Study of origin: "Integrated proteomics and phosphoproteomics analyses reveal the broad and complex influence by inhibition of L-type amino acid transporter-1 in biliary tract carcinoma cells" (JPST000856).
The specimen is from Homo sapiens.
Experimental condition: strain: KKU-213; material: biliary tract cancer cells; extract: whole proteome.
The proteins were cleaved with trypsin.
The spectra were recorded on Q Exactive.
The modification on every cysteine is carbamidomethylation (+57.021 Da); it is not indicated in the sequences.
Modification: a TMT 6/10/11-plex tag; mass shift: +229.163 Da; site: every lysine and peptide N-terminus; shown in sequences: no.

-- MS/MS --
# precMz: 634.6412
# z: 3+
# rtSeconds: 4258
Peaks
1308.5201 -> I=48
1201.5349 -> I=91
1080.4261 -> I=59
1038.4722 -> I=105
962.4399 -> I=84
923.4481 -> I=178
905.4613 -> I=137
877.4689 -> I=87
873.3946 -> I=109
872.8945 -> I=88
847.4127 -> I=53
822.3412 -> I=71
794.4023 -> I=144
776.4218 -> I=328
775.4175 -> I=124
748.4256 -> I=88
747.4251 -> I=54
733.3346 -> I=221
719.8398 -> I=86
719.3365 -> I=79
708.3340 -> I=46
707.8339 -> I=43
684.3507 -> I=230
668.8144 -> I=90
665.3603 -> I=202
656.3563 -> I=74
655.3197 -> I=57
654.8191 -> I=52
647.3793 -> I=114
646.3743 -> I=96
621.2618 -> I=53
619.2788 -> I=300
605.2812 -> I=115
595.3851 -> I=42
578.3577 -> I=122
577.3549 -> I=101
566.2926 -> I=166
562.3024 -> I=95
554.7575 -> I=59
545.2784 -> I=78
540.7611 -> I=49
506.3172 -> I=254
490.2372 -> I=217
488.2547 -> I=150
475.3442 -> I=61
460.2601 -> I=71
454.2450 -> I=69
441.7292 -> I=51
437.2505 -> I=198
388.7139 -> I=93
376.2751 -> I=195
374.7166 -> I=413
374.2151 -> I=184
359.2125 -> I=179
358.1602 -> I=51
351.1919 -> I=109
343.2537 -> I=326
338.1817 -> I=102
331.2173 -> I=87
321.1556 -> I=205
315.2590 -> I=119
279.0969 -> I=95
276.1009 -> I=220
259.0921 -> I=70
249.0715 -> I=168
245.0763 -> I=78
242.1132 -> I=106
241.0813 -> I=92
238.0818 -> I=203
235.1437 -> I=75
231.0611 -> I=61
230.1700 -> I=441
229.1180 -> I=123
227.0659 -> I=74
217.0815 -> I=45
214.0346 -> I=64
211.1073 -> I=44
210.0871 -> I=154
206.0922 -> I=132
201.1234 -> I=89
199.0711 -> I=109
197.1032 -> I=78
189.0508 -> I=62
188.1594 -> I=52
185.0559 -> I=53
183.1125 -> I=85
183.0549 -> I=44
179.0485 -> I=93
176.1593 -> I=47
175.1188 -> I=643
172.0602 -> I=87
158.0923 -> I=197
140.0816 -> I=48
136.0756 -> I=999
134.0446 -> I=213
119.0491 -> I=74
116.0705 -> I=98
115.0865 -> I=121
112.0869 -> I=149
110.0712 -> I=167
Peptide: EEGRYDEEVEVYR
Conf.: confident
Mods: only the fixed ones | Formula: C79[13C]4H125N20[15N]O30 | Calculated mass: 1900.9006 Da | Explained intensity: 44% | Cleavages seen: 12 of 12 | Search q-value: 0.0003 | From protein: Transmembrane protein 201 (TMEM201, Q5SNT2) | Residues: 142-154 | Taxon: Homo sapiens | Stretches of unproven order: none
Peak identities: 175.1188 y1+, 338.1817 y2+, 437.2505 y3+, 566.2926 y4+, 665.3603 y5+, 794.4023 y6+, 923.4481 y7+, 1038.4722 y8+, 1201.5349 y9+, 707.8339 y11++, 359.2125 b1+, 488.2547 b2+, 545.2784 b3+, 351.1919 b4++, 490.2372 b6++, 554.7575 b7++, 619.2788 b8++, 668.8144 b9++, 733.3346 b10++, 158.0923 y1-NH3+, 321.1556 y2-NH3+, 684.3507 b4-NH3+, 847.4127 b5-NH3+, 962.4399 b6-NH3+, 331.2173 a1+, 460.2601 a2+, 358.1602 internal EEV, 112.0869 R-NH3 immonium, 136.0756 Y immonium, 230.1700 intact tag, 708.3340 y11++ 13C